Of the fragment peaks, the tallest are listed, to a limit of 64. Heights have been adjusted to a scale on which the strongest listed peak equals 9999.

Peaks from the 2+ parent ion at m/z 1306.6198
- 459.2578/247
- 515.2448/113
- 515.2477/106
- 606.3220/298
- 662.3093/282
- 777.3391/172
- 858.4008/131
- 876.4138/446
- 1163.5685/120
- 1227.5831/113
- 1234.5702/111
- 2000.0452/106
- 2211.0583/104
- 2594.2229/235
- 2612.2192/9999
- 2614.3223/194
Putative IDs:
#1 TGENIFDVN[Deamidated]SGVGYFEYIFSPQK [80%]
Fragment assignments:
- 459.2578/247 [y4]
- 515.2448/113 [b5]
- 515.2477/106 [?]
- 606.3220/298 [y5]
- 662.3093/282 [b6]
- 777.3391/172 [b7]
- 858.4008/131 [b8-H2O]
- 876.4138/446 [b8]
- 1163.5685/120 [?]
- 1227.5831/113 [y21²⁺]
- 1234.5702/111 [b12]
- 2000.0452/106 [?]
- 2211.0583/104 [y19]
- 2594.2229/235 [?]
- 2612.2192/9999 [parent]
- 2614.3223/194 [?]

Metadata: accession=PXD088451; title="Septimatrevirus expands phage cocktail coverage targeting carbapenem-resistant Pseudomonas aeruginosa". Proteins extracted in SDT buffer at 95°C, FASP digestion with trypsin, peptides extracted with formic acid/acetonitrile into PEG-preloaded vials; nanoLC (RSLC, 2-column, 108 min) DDA on timsTOF HT. Digestion enzyme: trypsin. Instrument of acquisition: timsTOF HT.